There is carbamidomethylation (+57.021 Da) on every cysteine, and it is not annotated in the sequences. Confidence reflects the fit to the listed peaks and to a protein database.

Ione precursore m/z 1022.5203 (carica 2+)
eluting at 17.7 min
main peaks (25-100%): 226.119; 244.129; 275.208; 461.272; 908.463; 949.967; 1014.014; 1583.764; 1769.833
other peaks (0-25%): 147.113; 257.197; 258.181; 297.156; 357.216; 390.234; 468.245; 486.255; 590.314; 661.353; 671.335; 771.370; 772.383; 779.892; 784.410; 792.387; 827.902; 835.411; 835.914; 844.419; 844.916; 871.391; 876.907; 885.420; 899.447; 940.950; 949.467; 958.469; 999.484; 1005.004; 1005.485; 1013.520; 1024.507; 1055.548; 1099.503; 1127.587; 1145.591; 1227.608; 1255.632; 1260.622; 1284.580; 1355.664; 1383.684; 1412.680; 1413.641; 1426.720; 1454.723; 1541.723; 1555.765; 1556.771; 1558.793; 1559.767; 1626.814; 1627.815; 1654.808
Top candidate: LDKENAIDRAEQAEADKK
Reliability: 0.50
Runners-up: LDKENALDRAEQAEADKK, probability 0.50
I/L variants: identical fragment masses.
Observed mass: 2043.026 Da
Assignments under the best match: 275.208 y2; 1769.833 b16; 908.463 y16++; 1014.014 precursor-NH3++; 461.272 y4; 1583.764 b14; 244.129 int DK; 949.967 b17++ M+1; 1145.591 y10; 899.447 b8; 1013.520 precursor-H2O++; 147.113 y1; 885.420 b16++; 1255.632 b11; 390.234 y3; 257.197 y2-H2O; 486.255 b4; 949.467 b17++; 671.335 b6; 1454.723 b13; 1654.808 b15; 468.245 b4-H2O; 661.353 y6; 590.314 y5; 1426.720 y13-H2O; 1383.684 b12; 792.387 b14++; 844.916 y15++ M+1; 835.914 y15-H2O++ M+1; 844.419 y15++; 835.411 y15-H2O++; 772.383 y7-NH3; 779.892 y14++; 1260.622 y11; 1627.815 a15 M+1; 258.181 y2-NH3; 827.902 b15++; 1556.771 a14 M+1; 1555.765 a14; 1626.814 a15; 1558.793 y14; 876.907 b16-NH3++; 1127.587 y10-H2O; 1055.548 b9; 940.950 b17-NH3++; 357.216 b3

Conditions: The sample was taken from Homo sapiens. The sample: material: lung tissue; clinical group: adjacent non-tumor lung; method: label-free LC-MS/MS, Q Exactive, basic reversed-phase fractionation; fraction: bRPLC fraction 09. Cleaved with trypsin. Fragmentation was carried out by HCD.